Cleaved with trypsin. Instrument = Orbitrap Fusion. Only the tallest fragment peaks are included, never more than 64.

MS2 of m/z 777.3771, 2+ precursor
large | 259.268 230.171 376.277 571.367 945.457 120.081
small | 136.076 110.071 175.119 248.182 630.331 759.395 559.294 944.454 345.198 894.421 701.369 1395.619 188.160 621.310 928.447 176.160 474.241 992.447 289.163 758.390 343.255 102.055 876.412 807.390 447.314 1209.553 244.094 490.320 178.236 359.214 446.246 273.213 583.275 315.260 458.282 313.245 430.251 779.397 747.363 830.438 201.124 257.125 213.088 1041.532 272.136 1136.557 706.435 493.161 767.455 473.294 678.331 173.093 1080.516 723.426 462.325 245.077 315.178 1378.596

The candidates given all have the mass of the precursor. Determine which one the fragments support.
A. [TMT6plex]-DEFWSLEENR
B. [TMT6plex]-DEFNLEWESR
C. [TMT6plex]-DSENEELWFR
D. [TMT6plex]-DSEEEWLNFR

Answer: A
Matched b and y ions by option: 11 for A, 6 for B, 3 for C and 3 for D.

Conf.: 99%
Peak identities:
| m/z | ion |
|---|---|
| 175.119 | y1 +R |
| 289.163 | y2 +N |
| 747.363 | y6 |
| 1080.516 | y8 +FW |
| 1209.553 | y9 +E |
| 345.198 | b1 +[TMT6plex]-D |
| 474.241 | b2 +E |
| 621.310 | b3 +F |
| 807.390 | b4 +W |
| 894.421 | b5 +S |
| 1136.557 | b7 +LE |
| 272.136 | y2-NH3 |
| 876.412 | b5-H2O |
| 446.246 | a2 |
| 779.397 | a4 |
| 102.055 | imm(E) |
| 120.081 | imm(F) |
| 230.171 | whole tag |